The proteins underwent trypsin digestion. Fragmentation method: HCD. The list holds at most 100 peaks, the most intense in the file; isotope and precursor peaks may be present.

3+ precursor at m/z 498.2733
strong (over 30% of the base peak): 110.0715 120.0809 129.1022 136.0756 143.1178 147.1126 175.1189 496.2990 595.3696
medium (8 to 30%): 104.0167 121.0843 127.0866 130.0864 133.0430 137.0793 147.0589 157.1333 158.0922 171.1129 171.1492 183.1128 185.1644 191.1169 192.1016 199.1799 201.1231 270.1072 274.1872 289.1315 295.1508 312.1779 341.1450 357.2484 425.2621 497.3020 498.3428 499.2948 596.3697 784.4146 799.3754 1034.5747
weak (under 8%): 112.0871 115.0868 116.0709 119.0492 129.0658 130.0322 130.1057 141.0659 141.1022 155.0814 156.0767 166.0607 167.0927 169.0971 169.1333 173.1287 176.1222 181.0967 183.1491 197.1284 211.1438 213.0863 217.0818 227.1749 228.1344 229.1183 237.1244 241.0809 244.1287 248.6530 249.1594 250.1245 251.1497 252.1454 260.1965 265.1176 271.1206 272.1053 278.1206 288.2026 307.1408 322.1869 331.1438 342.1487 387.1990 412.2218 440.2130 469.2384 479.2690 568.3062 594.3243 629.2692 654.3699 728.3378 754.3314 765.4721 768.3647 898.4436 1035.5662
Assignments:
175.1189	y1 +R
312.1779	y2 +H
425.2621	y3 +L
496.2990	y4 +A
248.6530	y4^2+
595.3696	y5 +V
765.4721	y7 +AV
1034.5747	y10 +PGD
171.1129	b2 +GL
331.1438	b3 +C(+57.02)
728.3378	b7
799.3754	b8 +A
898.4436	b9 +V
158.0922	y1-NH3
295.1508	y2-NH3
479.2690	y4-NH3
143.1178	a2
270.1072	int PGD
322.1869	int ALH
341.1450	int PGDA
440.2130	int PGDAV
110.0715	imm H
112.0871	imm R-NH3
133.0430	imm C(cam)
176.1222	y1 13C
342.1487	int PGDA 13C
497.3020	y4 13C
596.3697	y5 13C
Best match: GLC(+57.02)KPGDAVVALHR
Estimated confidence: 99%
Alternatives: none in contention
Mods: carbamidomethylation on C3
Precursor error: +0.0 ppm
Bonds covered: 10 of 13
Order taken from the database: G1-L2, P5-D7